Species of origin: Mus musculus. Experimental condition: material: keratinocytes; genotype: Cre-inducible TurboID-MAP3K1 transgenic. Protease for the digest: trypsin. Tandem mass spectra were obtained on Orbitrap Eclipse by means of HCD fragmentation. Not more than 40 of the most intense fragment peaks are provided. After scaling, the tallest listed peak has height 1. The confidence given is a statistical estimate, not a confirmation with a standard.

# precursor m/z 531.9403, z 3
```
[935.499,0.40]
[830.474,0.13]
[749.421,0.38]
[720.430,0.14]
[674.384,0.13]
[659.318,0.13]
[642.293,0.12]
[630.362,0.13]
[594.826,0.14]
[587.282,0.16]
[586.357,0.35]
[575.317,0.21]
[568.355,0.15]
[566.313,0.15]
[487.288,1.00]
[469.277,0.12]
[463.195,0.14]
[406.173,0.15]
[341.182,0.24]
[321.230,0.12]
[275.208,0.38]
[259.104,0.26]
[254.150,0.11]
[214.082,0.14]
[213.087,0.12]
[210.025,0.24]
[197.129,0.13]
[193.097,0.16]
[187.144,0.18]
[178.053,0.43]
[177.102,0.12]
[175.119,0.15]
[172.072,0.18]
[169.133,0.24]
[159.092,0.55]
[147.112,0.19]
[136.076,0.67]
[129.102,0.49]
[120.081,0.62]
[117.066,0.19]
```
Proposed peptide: [+57.0215]-SNFGPVWYVPDKK
Reliability: leaning, 75%
Lower-ranked matches: none
Observed mass: 1592.799 Da
Fragment annotation: a1 117.07, F immonium 120.08, y1-H2O 129.10, Y immonium 136.08, y1 147.11, W immonium 159.09, int PV-CO 169.13, int PV 197.13, int PD 213.09, int GPV 254.15, b2 259.10, y2 275.21, int PDK 341.18, b3 406.17, b4 463.20, y4-H2O 469.28, y4 487.29, y9^2 566.31, y5 586.36, y10^2 594.83, b6-NH3 642.29, b6 659.32, y6 749.42, y7 935.50